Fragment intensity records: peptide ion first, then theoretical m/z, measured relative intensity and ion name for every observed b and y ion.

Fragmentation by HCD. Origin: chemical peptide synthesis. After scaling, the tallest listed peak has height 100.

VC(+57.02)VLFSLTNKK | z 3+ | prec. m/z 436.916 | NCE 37
147.113	9	y1
245.653	2	y4(2+)
260.106	100	b2
275.208	21	y2
345.711	2	y6(2+)
359.175	39	b3
389.251	22	y3
419.245	4	y7(2+)
472.259	7	b4
475.787	1	y8(2+)
490.298	46	y4
603.382	17	y5
690.414	38	y6
837.483	29	y7
950.567	16	y8

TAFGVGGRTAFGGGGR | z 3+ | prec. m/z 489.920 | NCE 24
173.092	17	b2
320.160	3	b3
377.182	3	b4
403.205	3	y5
468.244	5	y10(2+)
476.250	2	b5
496.755	44	y11(2+)
546.289	15	y12(2+)
550.273	3	y6
574.800	64	y13(2+)
648.334	100	y14(2+)
683.852	6	y15(2+)

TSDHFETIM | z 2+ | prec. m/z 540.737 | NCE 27
150.058	99	y1
189.087	2	b2
263.142	12	y2
409.669	9	b7(2+)
441.173	6	b4
466.211	3	b8(2+)
588.241	11	b5
717.284	23	b6
818.332	100	b7
931.416	37	b8

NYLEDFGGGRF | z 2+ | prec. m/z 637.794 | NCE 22
166.086	7	y1
278.114	49	b2
379.209	3	y3
391.198	42	b3
436.230	11	y4
493.252	39	y5
499.241	6	y9(2+)
520.240	14	b4
555.254	13	b10(2+)
580.772	9	y10(2+)
635.267	9	b5
640.320	25	y6
755.347	51	y7
782.336	6	b6
839.357	3	b7
884.390	100	y8
997.474	65	y9
1109.501	2	b10
1160.537	1	y10

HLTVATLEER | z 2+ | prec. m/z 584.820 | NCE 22
251.150	71	b2
304.162	3	y2
352.198	9	b3
451.266	3	b4
522.303	2	b5
647.336	3	y5
718.373	11	y6
817.441	16	y7
865.478	3	b8
918.489	100	y8
1031.573	21	y9

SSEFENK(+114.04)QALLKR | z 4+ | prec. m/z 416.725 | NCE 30
175.071	19	b2
175.119	26	y1
208.653	3	y3(2+)
265.195	4	y4(2+)
300.713	7	y5(2+)
303.214	17	y2
304.114	6	b3
364.742	7	y6(2+)
416.298	100	y3
451.182	2	b4
454.261	8	y10(3+)
468.707	1	b7(2+)
485.811	18	y7(2+)
526.286	2	y12(3+)
529.382	28	y4
542.833	27	y8(2+)
600.419	36	y5
607.354	18	y9(2+)
680.888	31	y10(2+)
728.478	19	y6
745.410	1	y11(2+)
970.616	2	y7
1084.659	1	y8

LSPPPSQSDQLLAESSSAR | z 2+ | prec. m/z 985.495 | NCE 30
175.119	1	y1
507.252	3	y5
636.295	2	y6
707.332	3	y7
788.384	6	y15(2+)
820.416	3	y8
836.910	37	y16(2+)
885.437	100	y17(2+)
928.953	2	y18(2+)
1061.559	4	y10
1176.585	1	y11
1263.618	2	y12
1575.761	6	y15
1672.814	3	y16

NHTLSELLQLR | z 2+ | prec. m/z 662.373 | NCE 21
175.119	8	y1
252.109	100	b2
288.203	9	y2
353.157	30	b3
416.262	13	y3
466.241	23	b4
529.346	10	y4
553.273	7	b5
605.351	27	y10(2+)
642.430	12	y5
682.315	7	b6
771.472	12	y6
795.400	8	b7
858.504	45	y7
908.484	9	b8
971.588	42	y8
1036.542	7	b9
1072.636	89	y9
1149.626	5	b10

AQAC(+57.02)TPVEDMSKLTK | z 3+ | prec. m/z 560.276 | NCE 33
147.113	22	y1
200.103	84	b2
248.160	16	y2
271.140	17	b3
354.210	3	y6(2+)
361.245	10	y3
411.723	5	y7(2+)
431.171	2	b4
476.244	5	y8(2+)
489.340	6	y4
525.779	8	y9(2+)
532.218	6	b5
574.305	100	y10(2+)
576.372	16	y5
624.829	35	y11(2+)
704.844	8	y12(2+)
707.412	14	y6
740.363	21	y13(2+)
822.439	25	y7
951.482	49	y8
1050.550	11	y9
1147.603	68	y10
1248.650	13	y11

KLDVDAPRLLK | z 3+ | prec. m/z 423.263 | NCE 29
147.113	34	y1
242.186	6	b2
260.197	6	y2
313.721	10	y5(2+)
349.240	75	y6(2+)
357.213	8	b3
373.281	2	y3
406.753	11	y7(2+)
448.253	16	b8(2+)
456.282	44	b4
504.795	18	b9(2+)
513.801	75	y9(2+)
529.382	4	y4
561.338	32	b10(2+)
570.343	100	y10(2+)
571.309	34	b5
626.435	54	y5
642.346	2	b6
697.472	32	y6
812.499	60	y7
911.567	18	y8
1008.584	2	b9
1026.594	14	y9

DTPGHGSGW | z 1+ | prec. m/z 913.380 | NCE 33
262.119	4	y2
406.172	6	y4
508.215	15	b5
543.231	46	y5
600.253	16	y6
652.269	5	b7
697.305	100	y7
709.290	5	b8
798.353	12	y8

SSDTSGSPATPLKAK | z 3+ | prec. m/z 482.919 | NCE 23
175.071	26	b2
218.150	2	y2
278.694	8	y5(2+)
290.098	8	b3
329.218	4	y6(2+)
346.245	1	y3
391.146	8	b4
413.263	20	y8(2+)
456.779	4	y9(2+)
459.329	1	y4
478.178	1	b5
485.290	14	y10(2+)
528.806	36	y11(2+)
556.382	26	y5
579.330	39	y12(2+)
622.231	3	b7
636.843	100	y13(2+)
657.429	8	y6
680.359	18	y14(2+)
728.466	3	y7
790.321	4	b9
825.519	14	y8
912.551	1	y9
969.573	2	y10
1056.605	1	y11

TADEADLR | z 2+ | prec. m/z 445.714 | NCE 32
173.092	38	b2
175.119	28	y1
288.119	10	b3
288.203	99	y2
403.230	12	y3
474.267	20	y4
603.310	35	y5
718.337	100	y6
789.374	24	y7